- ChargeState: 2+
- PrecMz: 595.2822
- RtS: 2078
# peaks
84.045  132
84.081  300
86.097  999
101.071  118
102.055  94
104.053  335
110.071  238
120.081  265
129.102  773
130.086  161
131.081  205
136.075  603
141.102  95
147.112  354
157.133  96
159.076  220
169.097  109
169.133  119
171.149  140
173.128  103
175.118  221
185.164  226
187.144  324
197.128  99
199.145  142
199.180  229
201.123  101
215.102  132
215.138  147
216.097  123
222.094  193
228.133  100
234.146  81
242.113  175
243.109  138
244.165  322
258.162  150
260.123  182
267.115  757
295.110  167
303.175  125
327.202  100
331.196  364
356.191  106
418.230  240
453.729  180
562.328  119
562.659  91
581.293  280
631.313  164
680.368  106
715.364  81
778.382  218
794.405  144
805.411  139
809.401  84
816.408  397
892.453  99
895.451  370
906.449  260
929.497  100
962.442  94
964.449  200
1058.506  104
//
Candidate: MYTNVYSPSK
Estimated confidence: 99%
Modified residues: none; Mass error: +1.1 ppm; Matched intensity: 38%; Measured neutral mass: 1188.550 Da
Ion assignments:
ion	m/z
y1-H2O	129.10
a2	267.12
Y immonium	136.08
y8	895.45
y3	331.20
y1	147.11
M immonium	104.05
K-NH3 immonium	84.08
y5	581.29
y4	418.23
b2	295.11
y1-NH3	130.09
y7	794.41
y6	680.37
y9	1058.51
y2	234.15
Likely also present: SATITNEDLPK/2 at m/z 594.81, with b2 159.08, y2 244.17, b3 260.12, y6 715.36, y7 816.41, y8 929.50

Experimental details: Origin (species): Nasonia vitripennis. The digesting enzyme was trypsin. Instrument of acquisition: Q Exactive HF.